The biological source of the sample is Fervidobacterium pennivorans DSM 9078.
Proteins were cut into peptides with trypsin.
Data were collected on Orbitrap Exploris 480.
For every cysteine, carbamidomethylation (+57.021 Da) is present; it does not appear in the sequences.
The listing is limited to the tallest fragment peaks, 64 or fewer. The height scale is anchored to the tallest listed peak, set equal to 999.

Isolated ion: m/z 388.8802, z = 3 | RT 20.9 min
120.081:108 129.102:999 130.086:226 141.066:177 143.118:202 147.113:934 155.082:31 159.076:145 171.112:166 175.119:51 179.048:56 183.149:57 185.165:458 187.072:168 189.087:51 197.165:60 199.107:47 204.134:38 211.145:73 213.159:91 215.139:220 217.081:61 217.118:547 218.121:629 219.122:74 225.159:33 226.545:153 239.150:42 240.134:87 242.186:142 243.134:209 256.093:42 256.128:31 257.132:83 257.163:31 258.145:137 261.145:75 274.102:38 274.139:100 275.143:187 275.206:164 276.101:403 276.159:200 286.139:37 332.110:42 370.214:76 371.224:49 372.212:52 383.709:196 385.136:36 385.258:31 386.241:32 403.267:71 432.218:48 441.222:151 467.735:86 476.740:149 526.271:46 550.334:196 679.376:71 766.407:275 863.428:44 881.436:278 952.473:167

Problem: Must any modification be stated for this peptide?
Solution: No, none.

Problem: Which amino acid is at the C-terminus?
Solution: Lysine, i.e. K.

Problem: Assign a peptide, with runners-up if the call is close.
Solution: IVADSEFQKK
Estimated probability: 0.99

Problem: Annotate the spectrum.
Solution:
| m/z | ion |
|---|---|
| 129.102 | y(1)-H2O |
| 147.113 | y(1) |
| 185.165 | a(2) |
| 881.436 | y(7) |
| 766.407 | y(6) |
| 130.086 | y(1)-NH3 |
| 383.709 | y(6)²⁺ |
| 550.334 | y(4) |
| 952.473 | y(8) |
| 275.206 | y(2) |
| 441.222 | y(7)²⁺ |
| 476.740 | y(8)²⁺ |
| 120.081 | F immonium |
| 213.159 | b(2) |
| 467.735 | y(8)-H2O²⁺ |
| 679.376 | y(5) |
| 403.267 | y(3) |
| 432.218 | y(7)-H2O²⁺ |
| 526.271 | y(9)²⁺ |
| 863.428 | y(7)-H2O |
| 332.110 | internal-DSE |
| 256.093 | internal-ADS-H2O |
| 274.102 | internal-ADS |
| 286.139 | internal-VAD |
| 386.241 | y(3)-NH3 |
| 385.258 | y(3)-H2O |

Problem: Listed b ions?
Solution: b2.

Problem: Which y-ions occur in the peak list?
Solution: y1, y2, y3, y4, y5, y6, y7, y8 and y9.